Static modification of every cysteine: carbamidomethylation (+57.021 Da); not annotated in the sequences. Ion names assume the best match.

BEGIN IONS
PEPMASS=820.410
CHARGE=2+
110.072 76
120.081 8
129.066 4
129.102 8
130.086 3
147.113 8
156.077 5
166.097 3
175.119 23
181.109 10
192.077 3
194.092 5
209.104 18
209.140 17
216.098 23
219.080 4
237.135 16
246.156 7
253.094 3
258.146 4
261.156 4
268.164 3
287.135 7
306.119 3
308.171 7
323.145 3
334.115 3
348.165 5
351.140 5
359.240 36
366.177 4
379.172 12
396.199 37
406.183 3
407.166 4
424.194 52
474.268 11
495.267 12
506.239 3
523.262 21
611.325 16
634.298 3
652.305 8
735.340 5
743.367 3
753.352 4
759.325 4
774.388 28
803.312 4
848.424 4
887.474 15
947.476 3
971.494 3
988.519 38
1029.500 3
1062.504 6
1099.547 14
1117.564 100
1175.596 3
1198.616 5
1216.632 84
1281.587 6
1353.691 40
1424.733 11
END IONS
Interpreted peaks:
ion	m/z
y(1) +R	175.119
y(2) +A	246.156
y(3) +I	359.240
y(4) +D	474.268
y(5) +H	611.325
y(6) +Y	774.388
y(7) +L	887.474
y(8) +T	988.519
y(9) +E	1117.564
y(10) +V	1216.632
y(11) +H	1353.691
y(12) +A	1424.733
b(2) +TN	216.098
b(3) +A	287.135
b(4) +H	424.194
b(5) +V	523.262
b(6) +E	652.305
b(7) +T	753.352
b(9) +LY	1029.500
b(11) +HD	1281.587
y(8)-NH3	971.494
y(9)-H2O	1099.547
y(10)-H2O	1198.616
b(4)-H2O	406.183
b(4)-NH3	407.166
b(5)-NH3	506.239
b(6)-H2O	634.298
b(7)-H2O	735.340
b(8)-H2O	848.424
a(4)	396.199
a(5)	495.267
internal AH-CO	181.109
internal AH	209.104
internal HV-CO	209.140
internal HV	237.135
internal HD	253.094
internal AHV	308.171
internal NAH	323.145
internal HVE-H2O	348.165
internal HVE	366.177
imm(H)	110.072
Putative peptide: TNAHVETLYHDIAR, 0.99
Mods: none
Elemental formula: C71H110N22O23
Share of listed intensity explained: 88%
Measured neutral mass: 1638.805 Da

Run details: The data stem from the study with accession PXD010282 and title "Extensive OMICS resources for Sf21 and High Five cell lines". Organisms in this study: Spodoptera frugiperda and Trichoplusia ni. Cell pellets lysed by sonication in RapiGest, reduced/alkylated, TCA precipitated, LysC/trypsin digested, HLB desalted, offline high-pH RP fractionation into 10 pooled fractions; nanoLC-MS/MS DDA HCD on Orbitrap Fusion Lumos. The sample: strain: Sf21; material: cells; extract: tryptic peptides, high pH reversed-phase prefractionated; method: MaxQuant Andromeda peak list, HCD FTMS. The peptides result from digestion with trypsin. Charge deconvolution was applied to those fragments whose charge was readable.